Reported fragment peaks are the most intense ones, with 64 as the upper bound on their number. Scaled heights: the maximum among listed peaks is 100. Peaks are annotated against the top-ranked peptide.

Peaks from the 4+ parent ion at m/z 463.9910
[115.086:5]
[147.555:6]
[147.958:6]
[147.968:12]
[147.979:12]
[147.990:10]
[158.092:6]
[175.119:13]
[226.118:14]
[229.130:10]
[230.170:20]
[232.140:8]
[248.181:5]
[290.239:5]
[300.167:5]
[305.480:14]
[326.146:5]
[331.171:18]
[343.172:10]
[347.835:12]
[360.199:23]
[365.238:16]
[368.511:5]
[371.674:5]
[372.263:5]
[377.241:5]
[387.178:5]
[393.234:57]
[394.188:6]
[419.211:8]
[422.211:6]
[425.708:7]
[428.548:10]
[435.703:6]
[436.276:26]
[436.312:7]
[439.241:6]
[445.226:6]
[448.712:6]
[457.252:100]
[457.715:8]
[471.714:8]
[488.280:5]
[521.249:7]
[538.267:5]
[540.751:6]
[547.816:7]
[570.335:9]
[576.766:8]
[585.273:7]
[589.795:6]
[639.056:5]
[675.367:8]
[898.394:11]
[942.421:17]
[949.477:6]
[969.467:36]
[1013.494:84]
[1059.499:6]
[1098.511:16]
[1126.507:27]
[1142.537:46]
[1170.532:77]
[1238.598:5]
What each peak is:
158.092 → y1-NH3
175.119 → y1
226.118 → internal PQ
229.130 → y4 2+
230.170 → cleaved tag
232.140 → y2
343.172 → y3-NH3
360.199 → y3
365.238 → a1
393.234 → b1
425.708 → y7 2+
436.276 → a2
439.241 → y4-H2O
457.252 → y4
570.335 → y5
589.795 → y10 2+
675.367 → b4
949.477 → y8
1142.537 → a8
1170.532 → b8
Peptide: [TMT6plex]-YAPNTQVEILPQGR plus a calcium ion in place of two protons (+37.947 Da), site not determined (probable, 90%)
Measured neutral mass: 1851.935 Da

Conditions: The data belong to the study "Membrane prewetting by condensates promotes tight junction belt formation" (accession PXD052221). The origin of the sample is Canis lupus familiaris. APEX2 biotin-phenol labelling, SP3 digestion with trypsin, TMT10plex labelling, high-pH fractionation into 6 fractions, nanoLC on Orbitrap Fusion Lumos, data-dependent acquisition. Experimental condition: strain: MDCK-II. Peptides were generated by digestion with trypsin. Mass spectrometer: Orbitrap Fusion Lumos.